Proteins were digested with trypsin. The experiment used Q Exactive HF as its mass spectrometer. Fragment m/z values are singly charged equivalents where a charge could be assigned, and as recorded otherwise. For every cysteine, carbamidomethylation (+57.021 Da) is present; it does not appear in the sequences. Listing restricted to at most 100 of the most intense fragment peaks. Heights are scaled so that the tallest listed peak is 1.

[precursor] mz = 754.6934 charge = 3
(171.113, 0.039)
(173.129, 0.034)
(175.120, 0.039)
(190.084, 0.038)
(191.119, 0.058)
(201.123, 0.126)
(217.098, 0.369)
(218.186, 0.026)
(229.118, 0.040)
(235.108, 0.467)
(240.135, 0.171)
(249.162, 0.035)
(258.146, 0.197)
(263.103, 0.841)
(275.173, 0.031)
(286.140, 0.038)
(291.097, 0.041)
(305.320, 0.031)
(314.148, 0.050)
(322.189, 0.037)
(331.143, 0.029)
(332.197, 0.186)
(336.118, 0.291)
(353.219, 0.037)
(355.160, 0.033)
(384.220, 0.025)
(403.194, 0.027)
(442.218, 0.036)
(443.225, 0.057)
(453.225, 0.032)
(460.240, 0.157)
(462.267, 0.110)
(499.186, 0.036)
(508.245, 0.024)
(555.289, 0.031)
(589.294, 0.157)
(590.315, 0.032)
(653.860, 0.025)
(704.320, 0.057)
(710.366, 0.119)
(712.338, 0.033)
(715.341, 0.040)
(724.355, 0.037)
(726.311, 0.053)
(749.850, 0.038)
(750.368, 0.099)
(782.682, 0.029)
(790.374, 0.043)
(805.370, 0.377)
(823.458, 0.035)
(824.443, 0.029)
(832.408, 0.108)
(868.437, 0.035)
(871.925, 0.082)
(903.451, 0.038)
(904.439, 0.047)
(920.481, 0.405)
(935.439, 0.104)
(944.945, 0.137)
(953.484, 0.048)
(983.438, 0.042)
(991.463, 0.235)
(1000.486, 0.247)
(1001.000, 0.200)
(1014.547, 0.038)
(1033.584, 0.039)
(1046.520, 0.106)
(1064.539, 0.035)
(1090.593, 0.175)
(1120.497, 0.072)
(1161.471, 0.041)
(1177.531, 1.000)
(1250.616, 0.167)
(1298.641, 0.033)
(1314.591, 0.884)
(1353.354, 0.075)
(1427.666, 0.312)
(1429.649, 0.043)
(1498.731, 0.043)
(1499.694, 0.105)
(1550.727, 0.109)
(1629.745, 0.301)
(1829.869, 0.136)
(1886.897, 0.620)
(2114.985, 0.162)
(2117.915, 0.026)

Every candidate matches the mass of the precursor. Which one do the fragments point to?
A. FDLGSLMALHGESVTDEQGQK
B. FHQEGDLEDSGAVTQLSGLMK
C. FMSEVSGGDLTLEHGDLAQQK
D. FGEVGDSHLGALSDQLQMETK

A, peptide FDLGSLMALHGESVTDEQGQK. The counts of b and y ions that match are 21 for A, 2 for B, 2 for C and 3 for D.

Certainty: 99%
Fragment matches: 275.173 is y2; 332.197 is y3; 589.294 is y5; 704.320 is y6; 805.370 is y7; 403.194 is y7++; 904.439 is y8; 991.463 is y9; 1120.497 is y10; 1177.531 is y11; 1314.591 is y12; 1427.666 is y13; 1498.731 is y14; 749.850 is y14++; 1629.745 is y15; 871.925 is y16++; 1829.869 is y17; 1886.897 is y18; 1000.486 is y19++; 2114.985 is y20; 263.103 is b2; 258.146 is y2-NH3; 443.225 is y4-NH3; 935.439 is y18-NH3++; 235.108 is a2; 171.113 is int. LG; 173.129 is int. SL-CO; 201.123 is int. SL; 229.118 is int. DL; 286.140 is int. DLG; 314.148 is int. QGQ; 322.189 is int. ALH; 453.225 is int. MALH